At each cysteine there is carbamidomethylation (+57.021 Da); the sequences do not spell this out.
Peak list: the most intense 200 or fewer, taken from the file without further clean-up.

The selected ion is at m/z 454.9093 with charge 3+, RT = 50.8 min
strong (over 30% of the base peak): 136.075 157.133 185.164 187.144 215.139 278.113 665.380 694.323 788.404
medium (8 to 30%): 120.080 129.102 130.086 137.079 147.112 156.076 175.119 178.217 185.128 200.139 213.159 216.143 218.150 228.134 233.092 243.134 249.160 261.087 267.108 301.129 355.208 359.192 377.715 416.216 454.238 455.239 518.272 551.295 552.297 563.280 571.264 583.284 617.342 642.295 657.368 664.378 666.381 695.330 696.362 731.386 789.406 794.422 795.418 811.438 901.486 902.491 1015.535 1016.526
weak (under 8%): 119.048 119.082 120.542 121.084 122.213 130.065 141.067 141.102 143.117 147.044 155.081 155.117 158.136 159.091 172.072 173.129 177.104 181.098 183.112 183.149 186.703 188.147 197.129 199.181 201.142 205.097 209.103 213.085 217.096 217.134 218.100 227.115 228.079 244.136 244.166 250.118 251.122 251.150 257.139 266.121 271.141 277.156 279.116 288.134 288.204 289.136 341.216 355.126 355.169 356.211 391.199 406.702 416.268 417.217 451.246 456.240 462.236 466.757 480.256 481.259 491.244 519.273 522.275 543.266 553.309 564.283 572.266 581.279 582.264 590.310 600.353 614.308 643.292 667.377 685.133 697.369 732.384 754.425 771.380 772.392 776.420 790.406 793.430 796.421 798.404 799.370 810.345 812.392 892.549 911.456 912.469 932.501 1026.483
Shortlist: {"ALYNIGNVYHAK": 0.90, "ALYNLGNVYHAK": 0.05}
Leucine and isoleucine cannot be told apart here.
Modifications: none
Chemical formula: C63H95N17O17
Calculated monoisotopic mass: 1361.7092 Da
Mass error: -2.3 ppm
Bonds covered: 10 of 11
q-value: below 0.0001
Neutral mass: 1361.706 Da
Order not fixed by the main ion series: A1-L2
Annotated peaks, assuming the first: 129.10: y1-H2O; 130.09: y1-NH3; 136.08: imm Y; 137.08: imm Y isotope; 147.11: y1; 157.13: a2; 158.14: a2 isotope; 185.13: b2; 200.14: y2-H2O; 201.14: y2-H2O isotope; 218.15: y2; 271.14: GNV internal; 355.21: y3; 356.21: y3 isotope; 391.20: LYN internal; 451.25: y8²⁺; 462.24: b4; 518.27: y4; 519.27: y4 isotope; 581.28: y10-NH3²⁺; 617.34: y5; 731.39: y6; 732.38: y6 isotope; 771.38: y7-NH3; 788.40: y7; 789.41: y7 isotope; 790.41: y7 2nd isotope; 901.49: y8; 902.49: y8 isotope; 1015.54: y9

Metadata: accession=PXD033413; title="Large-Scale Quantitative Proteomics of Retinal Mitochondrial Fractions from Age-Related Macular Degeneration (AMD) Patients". In terms of species, the sample is from Homo sapiens. Sample details: material: retinal pigment epithelium, organelle-enriched fraction; clinical group: early AMD (Minnesota Grading System stage 2). Protease used: trypsin. The instrument in this experiment was Orbitrap Fusion Lumos.